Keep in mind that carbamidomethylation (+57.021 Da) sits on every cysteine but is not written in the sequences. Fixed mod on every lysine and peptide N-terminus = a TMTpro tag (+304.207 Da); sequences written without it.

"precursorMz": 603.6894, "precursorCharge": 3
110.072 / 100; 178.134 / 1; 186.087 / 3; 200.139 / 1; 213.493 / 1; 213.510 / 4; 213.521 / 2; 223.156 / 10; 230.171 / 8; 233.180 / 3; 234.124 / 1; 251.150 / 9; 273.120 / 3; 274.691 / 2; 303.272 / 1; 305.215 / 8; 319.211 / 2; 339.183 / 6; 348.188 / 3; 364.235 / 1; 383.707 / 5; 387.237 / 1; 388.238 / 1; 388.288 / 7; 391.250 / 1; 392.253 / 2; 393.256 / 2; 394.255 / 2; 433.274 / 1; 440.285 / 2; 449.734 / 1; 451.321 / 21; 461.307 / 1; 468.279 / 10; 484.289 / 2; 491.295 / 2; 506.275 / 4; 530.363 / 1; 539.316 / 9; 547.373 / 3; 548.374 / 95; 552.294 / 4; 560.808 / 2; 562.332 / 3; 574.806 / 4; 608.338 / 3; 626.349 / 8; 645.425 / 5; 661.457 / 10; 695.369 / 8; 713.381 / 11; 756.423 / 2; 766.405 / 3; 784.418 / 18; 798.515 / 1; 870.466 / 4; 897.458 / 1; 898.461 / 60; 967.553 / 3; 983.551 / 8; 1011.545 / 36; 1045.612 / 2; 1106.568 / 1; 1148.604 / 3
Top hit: YASSANLHLPK
ID confidence: 99%
Alternative assignments: nothing close
Mods: only the fixed ones; Elemental formula: C70[13C]14H135N17[15N]4O22; Theoretical neutral mass: 1808.0442 Da; Precursor mass error: +1.2 ppm; Bonds covered: 10 of 10; Taxon: Bos taurus; Order not shown by the fragments: none
Marked peaks: 110.072 (imm. H) | 186.087 (AN internal) | 223.156 (LH-CO internal) | 251.150 (LH internal) | 273.120 (SAN internal) | 274.691 (y2^2) | 305.215 (tag ion) | 364.235 (LHL internal) | 391.250 (y4-NH3^2) | 440.285 (a1) | 451.321 (y1) | 468.279 (b1) | 530.363 (y2-H2O) | 539.316 (b2) | 548.374 (y2) | 574.806 (b8^2) | 608.338 (b3-H2O) | 626.349 (b3) | 661.457 (y3) | 695.369 (b4-H2O) | 713.381 (b4) | 756.423 (a5) | 766.405 (b5-H2O) | 784.418 (b5) | 798.515 (y4) | 870.466 (a6) | 898.461 (b6) | 983.551 (a7) | 1011.545 (b7) | 1148.604 (b8)

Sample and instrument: Sample species: Homo sapiens. Experimental condition: material: cells; health: childhood B cell precursor acute lymphoblastic leukemia; extract: soluble protein after heat treatment; fraction: 57. The sample was digested using trypsin. Fragmentation was carried out by HCD, with Q Exactive HF as the instrument.